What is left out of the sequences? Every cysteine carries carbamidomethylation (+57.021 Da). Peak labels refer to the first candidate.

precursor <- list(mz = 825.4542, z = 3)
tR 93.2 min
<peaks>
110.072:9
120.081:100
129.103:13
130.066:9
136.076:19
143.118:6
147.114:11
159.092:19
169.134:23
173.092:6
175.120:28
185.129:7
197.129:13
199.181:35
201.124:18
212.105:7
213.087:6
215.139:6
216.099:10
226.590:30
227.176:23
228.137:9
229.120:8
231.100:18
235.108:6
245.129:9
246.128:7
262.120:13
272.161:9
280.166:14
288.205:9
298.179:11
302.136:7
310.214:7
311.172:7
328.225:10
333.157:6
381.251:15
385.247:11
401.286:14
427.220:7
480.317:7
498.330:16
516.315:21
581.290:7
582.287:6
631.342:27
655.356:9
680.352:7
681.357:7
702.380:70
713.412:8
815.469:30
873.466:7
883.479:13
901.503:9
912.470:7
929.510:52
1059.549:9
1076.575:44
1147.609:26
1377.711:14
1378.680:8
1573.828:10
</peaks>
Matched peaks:
* 120.081 = imm F
* 169.134 = int. PV-CO
* 173.092 = int. TA
* 175.120 = y1
* 185.129 = int. LA
* 197.129 = int. PV
* 199.181 = a2
* 201.124 = int. VT
* 213.087 = int. TE-H2O
* 215.139 = int. LT
* 216.099 = int. SQ
* 227.176 = b2
* 228.137 = int. NL
* 229.120 = int. DI
* 231.100 = int. TE
* 262.120 = int. FN
* 272.161 = int. TAV
* 280.166 = int. TPV-H2O
* 288.205 = y2
* 298.179 = int. TPV
* 302.136 = int. TEA
* 310.214 = b3-H2O
* 328.225 = b3
* 333.157 = int. AFN
* 381.251 = b4-H2O
* 385.247 = int. LTAV
* 401.286 = y3
* 427.220 = int. PVTE
* 480.317 = b5-H2O
* 498.330 = b5
* 516.315 = y4
* 631.342 = y5
* 680.352 = y12-H2O 2+
* 702.380 = y6
* 713.412 = b7
* 815.469 = y7
* 901.503 = b9
* 929.510 = y8
* 1059.549 = y9-NH3
* 1076.575 = y9
* 1147.609 = y10
* 1377.711 = y12
* 1573.828 = y14
Ranked matches:
1. LLTAVSQSTPVTEAFNLADDILR (strong, 90%)
Modified residues: none
Formula: C109H180N28O37
Monoisotopic mass: 2473.3064 Da
Error: +13.9 ppm

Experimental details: The sample was sourced from Arabidopsis thaliana. Sample details: strain: Col-0; genotype: wild type; treatment: 15N metabolic labelling. enzyme=trypsin. Fragmentation: HCD; instrument: Orbitrap Exploris 240.